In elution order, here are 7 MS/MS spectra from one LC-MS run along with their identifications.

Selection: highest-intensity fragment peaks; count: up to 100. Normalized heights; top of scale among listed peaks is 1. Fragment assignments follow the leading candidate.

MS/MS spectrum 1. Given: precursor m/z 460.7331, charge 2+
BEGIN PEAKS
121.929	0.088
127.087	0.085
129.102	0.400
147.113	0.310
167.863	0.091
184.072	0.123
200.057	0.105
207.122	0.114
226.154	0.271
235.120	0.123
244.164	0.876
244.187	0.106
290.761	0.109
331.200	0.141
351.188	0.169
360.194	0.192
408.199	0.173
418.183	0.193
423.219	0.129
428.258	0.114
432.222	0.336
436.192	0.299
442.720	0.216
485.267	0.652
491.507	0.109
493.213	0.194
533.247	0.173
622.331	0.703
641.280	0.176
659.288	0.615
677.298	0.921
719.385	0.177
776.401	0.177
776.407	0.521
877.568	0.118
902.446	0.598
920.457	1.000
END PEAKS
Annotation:
| m/z | ion |
|---|---|
| 920.457 | parent |
| 677.298 | b_8 |
| 244.164 | y_2 |
| 622.331 | y_6 |
| 485.267 | y_5 |
| 659.288 | b_8-H2O |
| 776.407 | y_8 |
| 129.102 | y_1-H2O |
| 432.222 | y_9(2+) |
| 147.113 | y_1 |
| 436.192 | b_5 |
| 226.154 | y_2-H2O |
| 493.213 | b_6 |
| 418.183 | b_5-H2O |
| 360.194 | y_7(2+) |
| 719.385 | y_7 |
| 408.199 | a_5 |
| 351.188 | y_7-H2O(2+) |
| 331.200 | y_3 |
| 423.219 | y_9-H2O(2+) |
| 184.072 | b_3-H2O |
| 235.120 | internal PH |
| 207.122 | internal PH-CO |
| 428.258 | y_4 |
Top candidate: GSGPHGPSPK
Estimated confidence: very high

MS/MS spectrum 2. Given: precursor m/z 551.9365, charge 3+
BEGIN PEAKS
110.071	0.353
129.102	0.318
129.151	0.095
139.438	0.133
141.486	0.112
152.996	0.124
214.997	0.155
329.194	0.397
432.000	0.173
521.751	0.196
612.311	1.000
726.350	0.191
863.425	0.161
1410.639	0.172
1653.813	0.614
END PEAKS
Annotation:
| m/z | ion |
|---|---|
| 612.311 | y_6 |
| 329.194 | y_3 |
| 110.071 | H immonium |
| 521.751 | b_10(2+) |
| 726.350 | y_7 |
| 863.425 | y_8 |
Top candidate: KSTTQASSHNPGEPGR
Estimated confidence: high

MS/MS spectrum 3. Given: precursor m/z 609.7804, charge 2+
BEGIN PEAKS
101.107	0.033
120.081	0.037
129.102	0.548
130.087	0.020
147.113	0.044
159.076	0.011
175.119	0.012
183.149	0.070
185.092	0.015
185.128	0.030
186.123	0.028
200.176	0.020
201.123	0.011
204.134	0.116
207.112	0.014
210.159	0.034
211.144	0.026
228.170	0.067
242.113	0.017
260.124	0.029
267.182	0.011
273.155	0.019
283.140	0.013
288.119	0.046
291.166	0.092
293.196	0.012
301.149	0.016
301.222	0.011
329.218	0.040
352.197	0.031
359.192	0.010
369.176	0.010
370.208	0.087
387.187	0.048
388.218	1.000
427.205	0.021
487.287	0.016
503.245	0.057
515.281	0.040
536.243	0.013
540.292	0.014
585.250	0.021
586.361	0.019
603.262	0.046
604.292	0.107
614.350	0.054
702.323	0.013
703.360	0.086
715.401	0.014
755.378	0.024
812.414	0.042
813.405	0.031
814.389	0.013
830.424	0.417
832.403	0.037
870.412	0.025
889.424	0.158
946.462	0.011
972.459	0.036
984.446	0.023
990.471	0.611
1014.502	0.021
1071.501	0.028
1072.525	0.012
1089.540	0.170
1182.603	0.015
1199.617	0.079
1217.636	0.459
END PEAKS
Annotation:
| m/z | ion |
|---|---|
| 120.081 | F immonium |
| 1071.501 | y_9 |
| 870.412 | y_7 |
| 755.378 | y_6 |
| 984.446 | y_8 |
| 427.205 | y_3 |
| 207.112 | a_2 |
| 540.292 | y_4 |
| 536.243 | y_9(2+) |
| 175.119 | y_1 |
Top candidate: FSNDSQLHDR
Estimated confidence: high

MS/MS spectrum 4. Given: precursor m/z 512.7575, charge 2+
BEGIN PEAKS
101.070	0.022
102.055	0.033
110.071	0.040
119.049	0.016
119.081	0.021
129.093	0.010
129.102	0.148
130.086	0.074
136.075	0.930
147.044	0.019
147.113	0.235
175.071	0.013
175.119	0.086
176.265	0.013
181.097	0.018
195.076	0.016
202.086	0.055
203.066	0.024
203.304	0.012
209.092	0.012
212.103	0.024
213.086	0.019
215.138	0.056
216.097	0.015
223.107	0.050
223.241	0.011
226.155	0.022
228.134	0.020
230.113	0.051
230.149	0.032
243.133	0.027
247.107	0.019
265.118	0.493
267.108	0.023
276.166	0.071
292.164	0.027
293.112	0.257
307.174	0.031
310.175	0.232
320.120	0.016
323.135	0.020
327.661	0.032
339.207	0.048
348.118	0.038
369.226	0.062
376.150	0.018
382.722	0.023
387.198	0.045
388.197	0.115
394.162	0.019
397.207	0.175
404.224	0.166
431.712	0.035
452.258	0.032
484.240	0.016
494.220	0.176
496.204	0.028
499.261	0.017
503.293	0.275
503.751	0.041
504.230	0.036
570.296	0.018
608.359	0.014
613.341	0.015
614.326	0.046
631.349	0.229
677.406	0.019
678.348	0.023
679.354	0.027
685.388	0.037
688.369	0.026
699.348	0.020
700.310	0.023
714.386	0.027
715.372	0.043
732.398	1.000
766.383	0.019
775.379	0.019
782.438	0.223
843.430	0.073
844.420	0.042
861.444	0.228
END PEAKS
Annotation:
| m/z | ion |
|---|---|
| 732.398 | y_6 |
| 136.075 | Y immonium |
| 265.118 | a_2 |
| 503.293 | y_4 |
| 293.112 | b_2 |
| 631.349 | y_5 |
| 861.444 | y_7 |
| 404.224 | y_3 |
| 175.119 | y_1 |
| 843.430 | y_7-H2O |
| 276.166 | y_2 |
| 230.113 | internal TQ |
| 614.326 | y_5-NH3 |
| 387.198 | y_3-NH3 |
| 715.372 | y_6-NH3 |
| 844.420 | y_7-NH3 |
| 503.751 | parent-H2O(2+) |
| 102.055 | E immonium |
| 307.174 | y_5-H2O(2+) |
| 714.386 | y_6-H2O |
| 212.103 | internal TQ-H2O |
| 101.070 | Q immonium |
| 228.134 | internal QV |
| 394.162 | b_3 |
| 376.150 | b_3-H2O |
| 613.341 | y_5-H2O |
Top candidate: YETQVQTR
Estimated confidence: very high

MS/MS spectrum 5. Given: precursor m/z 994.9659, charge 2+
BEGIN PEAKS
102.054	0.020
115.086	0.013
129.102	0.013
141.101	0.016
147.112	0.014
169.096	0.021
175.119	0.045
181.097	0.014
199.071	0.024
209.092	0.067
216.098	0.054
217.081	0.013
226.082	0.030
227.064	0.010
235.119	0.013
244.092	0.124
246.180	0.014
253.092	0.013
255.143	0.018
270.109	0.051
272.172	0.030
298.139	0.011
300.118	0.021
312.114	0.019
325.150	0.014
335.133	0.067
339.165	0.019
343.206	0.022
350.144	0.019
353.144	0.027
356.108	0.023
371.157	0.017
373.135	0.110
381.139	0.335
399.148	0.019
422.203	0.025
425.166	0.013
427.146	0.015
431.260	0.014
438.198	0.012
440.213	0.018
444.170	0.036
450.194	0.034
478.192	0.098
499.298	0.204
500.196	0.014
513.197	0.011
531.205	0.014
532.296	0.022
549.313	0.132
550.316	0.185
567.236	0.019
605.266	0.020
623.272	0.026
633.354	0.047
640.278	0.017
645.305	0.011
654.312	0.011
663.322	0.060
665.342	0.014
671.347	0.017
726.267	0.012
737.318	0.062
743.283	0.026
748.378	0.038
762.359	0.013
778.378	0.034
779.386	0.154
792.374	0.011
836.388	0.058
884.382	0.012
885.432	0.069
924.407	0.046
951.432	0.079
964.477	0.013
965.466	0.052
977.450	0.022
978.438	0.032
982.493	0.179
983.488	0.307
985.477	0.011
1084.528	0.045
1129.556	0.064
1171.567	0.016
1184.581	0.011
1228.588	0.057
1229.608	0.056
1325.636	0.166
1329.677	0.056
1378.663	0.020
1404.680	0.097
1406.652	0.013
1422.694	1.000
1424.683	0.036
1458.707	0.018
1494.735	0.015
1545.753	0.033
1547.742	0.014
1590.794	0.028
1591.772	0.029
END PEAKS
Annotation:
| m/z | ion |
|---|---|
| 982.493 | y_9 |
| 244.092 | b_2 |
| 373.135 | b_3 |
| 885.432 | y_8 |
| 1129.556 | y_10 |
| 1329.677 | y_12 |
| 216.098 | a_2 |
| 965.466 | y_9-NH3 |
| 633.354 | y_6 |
| 748.378 | y_7 |
| 444.170 | b_4 |
| 1545.753 | y_14 |
| 226.082 | b_2-H2O |
| 743.283 | b_7-H2O |
| 356.108 | b_3-NH3 |
| 102.054 | E immonium |
| 1458.707 | y_13 |
| 427.146 | b_4-NH3 |
| 665.342 | y_12(2+) |
| 246.180 | y_2 |
| 531.205 | b_5 |
| 431.260 | y_4 |
| 147.112 | y_1 |
| 129.102 | y_1-H2O |
| 964.477 | y_9-H2O |
| 513.197 | b_5-H2O |
| 227.064 | b_2-NH3 |
Top candidate: NEEASETVFPHDTTANVK
Estimated confidence: very high

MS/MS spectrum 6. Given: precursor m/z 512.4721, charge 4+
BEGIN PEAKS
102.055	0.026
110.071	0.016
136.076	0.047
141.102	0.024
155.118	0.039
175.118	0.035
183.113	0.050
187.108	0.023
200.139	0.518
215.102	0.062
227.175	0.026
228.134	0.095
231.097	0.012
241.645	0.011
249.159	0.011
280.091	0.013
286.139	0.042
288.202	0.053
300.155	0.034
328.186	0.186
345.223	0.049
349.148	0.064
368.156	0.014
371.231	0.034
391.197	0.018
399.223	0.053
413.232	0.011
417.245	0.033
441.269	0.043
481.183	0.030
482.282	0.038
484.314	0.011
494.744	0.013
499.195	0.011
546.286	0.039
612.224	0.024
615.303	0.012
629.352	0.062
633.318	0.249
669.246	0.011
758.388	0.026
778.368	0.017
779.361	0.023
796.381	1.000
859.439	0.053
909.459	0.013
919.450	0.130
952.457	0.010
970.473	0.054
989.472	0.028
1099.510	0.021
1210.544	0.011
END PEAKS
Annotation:
| m/z | ion |
|---|---|
| 629.352 | y_5 |
| 970.473 | y_8-H2O |
| 288.202 | y_2 |
| 859.439 | y_7 |
| 345.223 | y_3 |
| 482.282 | y_4 |
| 175.118 | y_1 |
| 481.183 | b_4-H2O |
| 102.055 | a_1 |
| 758.388 | y_6 |
| 612.224 | b_5-H2O |
| 1099.510 | y_9-H2O |
| 110.071 | H immonium |
| 368.156 | b_3 |
| 494.744 | y_8(2+) |
| 231.097 | b_2 |
| 669.246 | b_6-H2O |
| 241.645 | y_4(2+) |
| 499.195 | b_4 |
Top candidate: ETHMMGNEEETEFHGLR
Estimated confidence: very high

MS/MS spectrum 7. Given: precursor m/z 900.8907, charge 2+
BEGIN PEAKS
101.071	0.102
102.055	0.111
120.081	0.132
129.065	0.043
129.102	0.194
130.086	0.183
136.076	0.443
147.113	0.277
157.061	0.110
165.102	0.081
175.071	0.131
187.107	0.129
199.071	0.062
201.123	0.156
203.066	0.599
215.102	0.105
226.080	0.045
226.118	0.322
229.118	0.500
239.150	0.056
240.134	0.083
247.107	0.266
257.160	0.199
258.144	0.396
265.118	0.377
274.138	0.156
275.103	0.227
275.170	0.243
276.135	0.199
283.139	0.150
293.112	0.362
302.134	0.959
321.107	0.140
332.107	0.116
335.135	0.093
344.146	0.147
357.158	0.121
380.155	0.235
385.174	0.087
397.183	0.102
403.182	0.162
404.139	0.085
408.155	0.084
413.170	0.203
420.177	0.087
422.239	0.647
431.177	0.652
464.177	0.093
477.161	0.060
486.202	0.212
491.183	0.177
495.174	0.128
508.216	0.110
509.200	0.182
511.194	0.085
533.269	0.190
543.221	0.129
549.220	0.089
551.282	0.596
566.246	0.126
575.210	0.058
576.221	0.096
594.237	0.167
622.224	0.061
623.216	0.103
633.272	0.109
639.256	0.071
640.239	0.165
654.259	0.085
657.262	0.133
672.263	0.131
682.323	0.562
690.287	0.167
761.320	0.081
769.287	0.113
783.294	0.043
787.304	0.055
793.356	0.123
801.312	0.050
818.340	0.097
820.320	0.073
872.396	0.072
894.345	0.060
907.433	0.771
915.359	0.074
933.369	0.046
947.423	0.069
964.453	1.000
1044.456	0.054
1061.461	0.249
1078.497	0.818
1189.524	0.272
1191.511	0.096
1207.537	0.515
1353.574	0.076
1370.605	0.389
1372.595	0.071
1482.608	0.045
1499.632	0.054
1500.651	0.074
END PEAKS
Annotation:
| m/z | ion |
|---|---|
| 964.453 | y_8 |
| 302.134 | b_3 |
| 1078.497 | y_9 |
| 907.433 | y_7 |
| 431.177 | b_4 |
| 422.239 | y_3 |
| 203.066 | b_2 |
| 551.282 | y_4 |
| 682.323 | y_5 |
| 1207.537 | y_10 |
| 229.118 | internal VE |
| 136.076 | Y immonium |
| 258.144 | y_2-NH3 |
| 1370.605 | y_11 |
| 265.118 | internal EY-CO |
| 293.112 | internal EY |
| 226.118 | internal PQ |
| 147.113 | y_1 |
| 1189.524 | y_10-H2O |
| 1061.461 | y_9-NH3 |
| 275.170 | y_2 |
| 275.103 | internal EY-H2O |
| 486.202 | internal PQME |
| 413.170 | b_4-H2O |
| 276.135 | internal FQ |
| 257.160 | y_2-H2O |
| 129.102 | y_1-H2O |
| 533.269 | y_4-H2O |
| 130.086 | y_1-NH3 |
| 594.237 | b_5 |
| 403.182 | a_4 |
| 201.123 | internal VE-CO |
| 274.138 | a_3 |
| 283.139 | internal GPQ |
| 344.146 | internal DVE |
| 120.081 | F immonium |
| 175.071 | a_2 |
| 187.107 | internal DV-CO |
| 566.246 | a_5 |
| 793.356 | y_6-NH3 |
| 357.158 | internal PQM |
| 102.055 | E immonium |
| 633.272 | internal PQMEF |
| 215.102 | internal DV |
| 397.183 | internal NGPQ |
| 101.071 | Q immonium |
| 464.177 | internal YENG |
| 408.155 | internal MEF |
| 1353.574 | y_11-NH3 |
| 947.423 | y_8-NH3 |
| 894.345 | b_8 |
| 1499.632 | y_12 |
| 1482.608 | y_12-NH3 |
Top candidate: SDVEYENGPQMEFQK
Estimated confidence: very high

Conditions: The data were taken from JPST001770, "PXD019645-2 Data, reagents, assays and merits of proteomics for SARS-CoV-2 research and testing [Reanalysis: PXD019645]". The study provides deep-scale proteomes of cell lines used in SARS-CoV-2 research (Calu-3, Caco-2, ACE2-transfected A549 and Vero E6) and follows proteome changes in Vero E6 cells on viral infection. It also builds spectral libraries for DIA and PRM assays of SARS-CoV-2 proteins. Proteolysis: trypsin. Tandem mass spectra were obtained on Orbitrap Fusion Lumos.